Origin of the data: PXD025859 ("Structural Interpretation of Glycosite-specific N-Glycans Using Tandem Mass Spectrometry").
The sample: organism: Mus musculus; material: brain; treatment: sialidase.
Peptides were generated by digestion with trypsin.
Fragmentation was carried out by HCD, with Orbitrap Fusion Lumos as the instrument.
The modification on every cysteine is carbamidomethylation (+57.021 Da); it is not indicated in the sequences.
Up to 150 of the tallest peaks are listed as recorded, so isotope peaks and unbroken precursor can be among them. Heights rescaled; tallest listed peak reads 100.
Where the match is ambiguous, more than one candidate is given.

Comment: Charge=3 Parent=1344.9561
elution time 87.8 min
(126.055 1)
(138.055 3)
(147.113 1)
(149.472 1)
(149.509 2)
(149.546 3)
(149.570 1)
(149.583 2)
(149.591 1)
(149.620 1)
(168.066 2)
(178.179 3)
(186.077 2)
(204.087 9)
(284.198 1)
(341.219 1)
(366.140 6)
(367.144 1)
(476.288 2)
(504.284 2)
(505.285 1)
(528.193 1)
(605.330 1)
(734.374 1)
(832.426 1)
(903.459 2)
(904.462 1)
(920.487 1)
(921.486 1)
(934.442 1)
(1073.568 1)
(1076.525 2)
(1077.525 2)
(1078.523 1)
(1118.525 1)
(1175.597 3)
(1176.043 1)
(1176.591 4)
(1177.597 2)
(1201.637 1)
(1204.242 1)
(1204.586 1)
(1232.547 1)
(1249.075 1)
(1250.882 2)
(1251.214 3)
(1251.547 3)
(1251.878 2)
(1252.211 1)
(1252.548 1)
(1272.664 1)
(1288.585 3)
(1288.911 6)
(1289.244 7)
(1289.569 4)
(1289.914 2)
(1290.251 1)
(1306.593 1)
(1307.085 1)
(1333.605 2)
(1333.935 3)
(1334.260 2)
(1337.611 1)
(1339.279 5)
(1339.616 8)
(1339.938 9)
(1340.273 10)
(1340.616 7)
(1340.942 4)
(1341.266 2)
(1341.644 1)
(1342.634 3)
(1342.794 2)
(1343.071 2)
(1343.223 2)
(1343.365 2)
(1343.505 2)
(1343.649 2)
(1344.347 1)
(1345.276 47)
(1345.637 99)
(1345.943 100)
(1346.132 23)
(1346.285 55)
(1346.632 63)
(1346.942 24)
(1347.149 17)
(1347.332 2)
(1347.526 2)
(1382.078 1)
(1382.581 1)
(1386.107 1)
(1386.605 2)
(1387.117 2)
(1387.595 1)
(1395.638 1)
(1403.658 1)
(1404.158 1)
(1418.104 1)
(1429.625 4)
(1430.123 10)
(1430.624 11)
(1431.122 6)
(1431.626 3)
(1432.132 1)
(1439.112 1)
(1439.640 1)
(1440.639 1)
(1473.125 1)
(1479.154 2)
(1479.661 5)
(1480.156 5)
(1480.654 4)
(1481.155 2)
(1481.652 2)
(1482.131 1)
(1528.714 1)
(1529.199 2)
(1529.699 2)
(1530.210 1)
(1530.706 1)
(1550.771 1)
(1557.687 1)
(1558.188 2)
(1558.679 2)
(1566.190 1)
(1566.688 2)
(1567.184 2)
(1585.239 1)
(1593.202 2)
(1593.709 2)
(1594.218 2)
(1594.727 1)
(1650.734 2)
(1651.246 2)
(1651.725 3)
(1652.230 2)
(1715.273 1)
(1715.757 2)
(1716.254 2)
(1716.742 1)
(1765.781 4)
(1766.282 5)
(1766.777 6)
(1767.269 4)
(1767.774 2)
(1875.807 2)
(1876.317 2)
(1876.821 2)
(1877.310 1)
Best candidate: GILGYTEDQVVSCDFNSNSHSSTFDAGAGIALN(-17.03)DNFVK
How sure: 35%
Competing matches: GILGYTEDQVVSCDFNSNSHSSTFDAGAGIALNDN(-17.03)FVK - 35%; anything else - 30%
Observed mass: 4031.846 Da
Fragment annotation (first sequence):
m/z 147.113: y1
m/z 832.426: y7
m/z 903.459: y8
m/z 1073.568: y10
m/z 1201.637: y12
m/z 1272.664: y13
m/z 1386.107: y26^2
m/z 1429.625: y27^2
m/z 1479.154: y28^2
m/z 284.198: b3
m/z 341.219: b4
m/z 504.284: b5
m/z 605.330: b6
m/z 734.374: b7
m/z 1076.525: b10
m/z 1175.597: b11
m/z 476.288: a5
m/z 1339.279: p-NH3^3
m/z 505.285: b5+i
m/z 904.462: y8+i
m/z 1077.525: b10+i
m/z 1078.523: b10+2i
m/z 1176.591: b11+i
m/z 1177.597: b11+2i
m/z 1339.616: p-NH3^3+i
m/z 1386.605: y26^2+i
m/z 1387.117: y26^2+2i
m/z 1430.123: y27^2+i
m/z 1430.624: y27^2+2i
m/z 1431.122: y27^2+3i
m/z 1479.661: y28^2+i
m/z 1480.156: y28^2+2i
m/z 1480.654: y28^2+3i